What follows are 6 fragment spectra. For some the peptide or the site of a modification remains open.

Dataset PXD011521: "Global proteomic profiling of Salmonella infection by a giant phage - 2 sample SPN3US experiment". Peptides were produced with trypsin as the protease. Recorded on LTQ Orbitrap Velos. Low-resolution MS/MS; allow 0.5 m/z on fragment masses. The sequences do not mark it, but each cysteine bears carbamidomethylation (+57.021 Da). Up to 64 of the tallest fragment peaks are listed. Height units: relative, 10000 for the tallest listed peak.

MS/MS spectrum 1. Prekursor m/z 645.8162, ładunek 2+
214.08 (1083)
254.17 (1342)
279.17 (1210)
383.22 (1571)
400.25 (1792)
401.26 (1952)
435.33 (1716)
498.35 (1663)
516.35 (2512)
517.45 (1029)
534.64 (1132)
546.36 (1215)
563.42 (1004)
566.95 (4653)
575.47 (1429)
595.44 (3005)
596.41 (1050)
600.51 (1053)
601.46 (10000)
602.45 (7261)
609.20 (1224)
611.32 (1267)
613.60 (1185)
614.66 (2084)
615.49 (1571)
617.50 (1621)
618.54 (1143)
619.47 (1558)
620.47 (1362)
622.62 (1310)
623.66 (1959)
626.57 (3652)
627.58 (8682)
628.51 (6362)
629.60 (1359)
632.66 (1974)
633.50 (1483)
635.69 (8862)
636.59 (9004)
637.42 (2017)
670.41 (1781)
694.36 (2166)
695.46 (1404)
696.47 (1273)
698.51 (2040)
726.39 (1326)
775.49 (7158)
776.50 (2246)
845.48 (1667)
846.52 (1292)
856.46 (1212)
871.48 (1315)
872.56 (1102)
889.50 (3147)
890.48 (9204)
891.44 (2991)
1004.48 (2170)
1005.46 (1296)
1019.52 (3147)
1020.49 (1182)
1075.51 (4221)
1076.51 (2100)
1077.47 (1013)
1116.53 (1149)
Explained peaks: y7 at 890.48 | p-H2O++ at 636.59 | y6 at 775.49 | y9++ at 566.95 | y8 at 1019.52 | y7 13C at 891.44 | b5 at 516.35 | y6 13C at 776.50 | b4 at 401.26 | y3 at 435.33 | b5-H2O at 498.35 | y10++ at 617.50 | b4-H2O at 383.22 | b3-H2O at 254.17 | y4-NH3 at 546.36 | b8 at 856.46 | y8 13C at 1020.49 | b10 at 1116.53 | b5 13C at 517.45 | y4 at 563.42
Suggested sequence: GTLEDPN[Deamidated]QFIR
Confidence: high, 85%
Could also be: GTLEDPNQ[Deamidated]FIR - very low, 10%
Too few site-determining ions to place the modification firmly.
PTMs: deamidation on N7; Cleavages seen: 8 of 10

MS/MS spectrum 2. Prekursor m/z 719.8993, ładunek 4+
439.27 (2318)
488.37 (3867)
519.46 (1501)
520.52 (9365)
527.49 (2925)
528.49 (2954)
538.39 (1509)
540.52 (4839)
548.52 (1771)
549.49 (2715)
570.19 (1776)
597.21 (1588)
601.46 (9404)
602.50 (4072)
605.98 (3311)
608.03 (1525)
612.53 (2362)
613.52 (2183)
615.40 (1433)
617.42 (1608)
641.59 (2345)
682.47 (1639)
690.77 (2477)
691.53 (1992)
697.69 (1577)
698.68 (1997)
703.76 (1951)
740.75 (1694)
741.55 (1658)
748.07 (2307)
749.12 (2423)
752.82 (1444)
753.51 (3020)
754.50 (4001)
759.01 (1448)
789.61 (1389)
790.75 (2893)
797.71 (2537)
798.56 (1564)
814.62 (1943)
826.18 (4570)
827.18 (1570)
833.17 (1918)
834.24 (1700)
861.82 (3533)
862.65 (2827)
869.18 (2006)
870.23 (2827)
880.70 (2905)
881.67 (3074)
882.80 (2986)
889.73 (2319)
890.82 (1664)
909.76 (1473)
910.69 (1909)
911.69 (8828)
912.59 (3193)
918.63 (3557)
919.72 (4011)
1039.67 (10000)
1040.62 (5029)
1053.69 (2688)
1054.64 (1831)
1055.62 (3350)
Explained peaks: b11 at 911.69 | y17++ at 826.18 | b21++ at 918.63 | y12++ at 605.98 | b11 13C at 912.59 | y18++ at 870.23
Suggested sequence: KAAATAALVGGIISSALGILGSFAAM[Oxidation]NNAAK picked at isotope +1
Confidence: very low, 35%
Could also be: nothing close

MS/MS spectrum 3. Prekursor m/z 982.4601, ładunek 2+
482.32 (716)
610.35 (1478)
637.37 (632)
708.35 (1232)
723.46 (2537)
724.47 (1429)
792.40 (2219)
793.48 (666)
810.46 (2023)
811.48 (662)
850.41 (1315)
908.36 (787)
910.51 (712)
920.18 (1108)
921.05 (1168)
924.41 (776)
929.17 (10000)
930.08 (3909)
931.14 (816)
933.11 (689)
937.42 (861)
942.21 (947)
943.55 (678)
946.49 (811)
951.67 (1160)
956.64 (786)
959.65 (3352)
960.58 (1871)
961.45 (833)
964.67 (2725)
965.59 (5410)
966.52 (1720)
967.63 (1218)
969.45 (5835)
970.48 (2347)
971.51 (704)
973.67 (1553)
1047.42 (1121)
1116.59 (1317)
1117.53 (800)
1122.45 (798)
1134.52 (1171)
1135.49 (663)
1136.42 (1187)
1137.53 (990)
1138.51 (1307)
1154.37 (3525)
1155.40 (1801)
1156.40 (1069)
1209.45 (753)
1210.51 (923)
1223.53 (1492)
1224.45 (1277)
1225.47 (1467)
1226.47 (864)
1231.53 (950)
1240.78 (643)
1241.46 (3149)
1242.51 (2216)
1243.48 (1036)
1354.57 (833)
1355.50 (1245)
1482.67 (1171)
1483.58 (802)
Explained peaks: y9 at 1154.37 | y10 at 1241.46 | b7 at 723.46 | b8-H2O at 792.40 | y10 13C at 1242.51 | b8 at 810.46 | y9 13C at 1155.40 | p-H2O++ at 973.67 | b11-NH3 or y10-H2O at 1223.53 | b6 at 610.35 | b7 13C at 724.47 | y9-H2O at 1136.42 | y12 at 1482.67 | y9-H2O 13C at 1137.53 | y11 at 1354.57 | y12 13C at 1483.58 | y7-H2O at 924.41 | b5 at 482.32 | b8 13C at 811.48 | b11 at 1240.78
Suggested sequence: APSLLQLSPDW[Dioxidation]TSNSCR
Confidence: low, 40%
Could also be: nothing close

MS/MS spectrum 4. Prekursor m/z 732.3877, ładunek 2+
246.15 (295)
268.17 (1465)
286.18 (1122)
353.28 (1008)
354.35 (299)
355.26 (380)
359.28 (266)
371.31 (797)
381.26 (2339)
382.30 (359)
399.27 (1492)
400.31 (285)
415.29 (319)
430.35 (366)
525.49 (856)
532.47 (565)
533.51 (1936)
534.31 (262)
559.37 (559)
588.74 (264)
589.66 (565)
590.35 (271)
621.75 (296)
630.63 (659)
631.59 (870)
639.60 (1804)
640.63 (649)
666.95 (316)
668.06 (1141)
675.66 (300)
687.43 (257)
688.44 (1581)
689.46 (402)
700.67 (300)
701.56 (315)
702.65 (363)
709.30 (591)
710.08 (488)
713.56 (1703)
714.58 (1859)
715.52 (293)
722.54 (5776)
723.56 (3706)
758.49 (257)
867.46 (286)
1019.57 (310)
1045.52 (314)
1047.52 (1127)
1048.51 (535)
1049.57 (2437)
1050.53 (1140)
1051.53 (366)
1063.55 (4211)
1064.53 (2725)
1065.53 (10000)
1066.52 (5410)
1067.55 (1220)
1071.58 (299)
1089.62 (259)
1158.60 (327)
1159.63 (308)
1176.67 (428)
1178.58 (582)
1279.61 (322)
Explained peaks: y9 at 1065.53 | y9 13C at 1066.52 | b4-H2O at 381.26 | y9++ at 533.51 | y6 at 688.44 | b4 at 399.27 | b3-H2O at 268.17 | y9-H2O at 1047.52 | b3 at 286.18 | y11-H2O++ at 631.59 | a4 at 371.31 | y10 at 1178.58 | y5 at 559.37 | y6 13C at 689.46 | y4 at 430.35 | b4-H2O 13C at 382.30 | y11 at 1279.61 | y2 at 246.15 | b4 13C at 400.31 | y3 at 359.28 | b7-H2O at 758.49
Suggested sequence: LATLP[Oxidation]TYEEAIAR
Confidence: moderate, 65%
Could also be: nothing close

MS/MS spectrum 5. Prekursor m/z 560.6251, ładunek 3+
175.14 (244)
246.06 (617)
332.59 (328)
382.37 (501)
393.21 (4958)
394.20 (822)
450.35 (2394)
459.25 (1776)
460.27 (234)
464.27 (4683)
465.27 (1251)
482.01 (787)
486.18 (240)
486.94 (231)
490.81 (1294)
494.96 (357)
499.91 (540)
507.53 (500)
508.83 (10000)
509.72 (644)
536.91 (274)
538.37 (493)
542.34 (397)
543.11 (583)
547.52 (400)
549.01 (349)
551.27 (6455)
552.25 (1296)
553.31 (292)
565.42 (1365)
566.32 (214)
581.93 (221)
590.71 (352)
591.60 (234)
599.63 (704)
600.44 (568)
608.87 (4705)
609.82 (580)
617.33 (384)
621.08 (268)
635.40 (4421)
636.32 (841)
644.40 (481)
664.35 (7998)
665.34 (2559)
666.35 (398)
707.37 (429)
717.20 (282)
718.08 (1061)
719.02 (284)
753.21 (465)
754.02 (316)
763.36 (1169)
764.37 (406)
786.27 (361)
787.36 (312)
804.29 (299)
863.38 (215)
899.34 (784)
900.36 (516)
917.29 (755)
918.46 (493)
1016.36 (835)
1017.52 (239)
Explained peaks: b9++ at 508.83 | y6 at 664.35 | y5 at 551.27 | y3 at 393.21 | b11++ at 608.87 | y4 at 464.27 | b12-H2O++ at 635.40 | y6 13C at 665.34 | b8-H2O++ at 450.35 | b8++ at 459.25 | b10++ at 565.42 | y5 13C at 552.25 | y4 13C at 465.27 | y7 at 763.36 | b13++ at 718.08 | b9 at 1016.36 | y3 13C at 394.20 | b8-H2O at 899.34 | b8 at 917.29 | y2 at 246.06 | b8-H2O 13C at 900.36 | y7++ at 382.37 | b8 13C at 918.46 | b12++ at 644.40 | y7 13C at 764.37 | b7-H2O at 786.27 | b7 at 804.29 | b6 at 717.20 | y1 at 175.14 | b9 13C at 1017.52
Suggested sequence: [Acetyl]-EM[Oxidation]TSPLSLVISAFAR
Confidence: very low, 30%
Could also be: [Acetyl]-EMTSP[Oxidation]LSLVISAFAR - very low, 10%
Too few site-determining ions to place the modification firmly.

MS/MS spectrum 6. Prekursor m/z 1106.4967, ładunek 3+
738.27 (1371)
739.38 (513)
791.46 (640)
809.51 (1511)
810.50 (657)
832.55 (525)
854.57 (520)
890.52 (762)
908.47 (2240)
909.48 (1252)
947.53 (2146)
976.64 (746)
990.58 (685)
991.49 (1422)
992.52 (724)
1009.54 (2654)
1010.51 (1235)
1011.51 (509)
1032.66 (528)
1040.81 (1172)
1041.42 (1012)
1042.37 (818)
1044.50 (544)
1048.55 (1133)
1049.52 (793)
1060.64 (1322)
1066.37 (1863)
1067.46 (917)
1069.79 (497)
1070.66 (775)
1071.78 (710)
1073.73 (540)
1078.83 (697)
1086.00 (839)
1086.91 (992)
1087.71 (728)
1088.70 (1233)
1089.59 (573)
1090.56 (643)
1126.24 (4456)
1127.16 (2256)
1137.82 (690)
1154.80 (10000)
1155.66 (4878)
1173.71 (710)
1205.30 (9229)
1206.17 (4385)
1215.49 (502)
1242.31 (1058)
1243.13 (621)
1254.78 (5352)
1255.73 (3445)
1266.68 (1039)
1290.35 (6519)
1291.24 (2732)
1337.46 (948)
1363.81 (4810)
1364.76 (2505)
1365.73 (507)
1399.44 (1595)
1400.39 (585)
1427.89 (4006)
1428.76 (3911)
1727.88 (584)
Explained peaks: y21++ at 1154.80 | y22++ at 1205.30 | y24++ at 1290.35 | y23++ at 1254.78 | y25++ at 1363.81 | y20++ at 1126.24 | y27++ at 1427.89 | b10 at 1009.54 | b9 at 908.47 | b11 at 1066.37 | y26++ at 1399.44 | b8 at 809.51 | b10-H2O at 991.49 | b7 at 738.27 | b9 13C at 909.48 | b10 13C at 1010.51 | y19-H2O++ at 1088.70 | y18++ at 1040.81 | b11-H2O at 1048.55 | y10 at 1266.68 | y11 at 1337.46 | b11 13C at 1067.46 | b11-H2O 13C at 1049.52 | b9-H2O at 890.52 | y17++ at 976.64 | b10-H2O 13C at 992.52 | b8 13C at 810.50 | b22-H2O++ at 1090.56 | b7 13C at 739.38
Suggested sequence: ADYIGAFAVTGGLEEDALADAFEAQHDDYNK picked at isotope +1
Confidence: high, 85%
Could also be: nothing close
PTMs: none; Cleavages seen: 12 of 30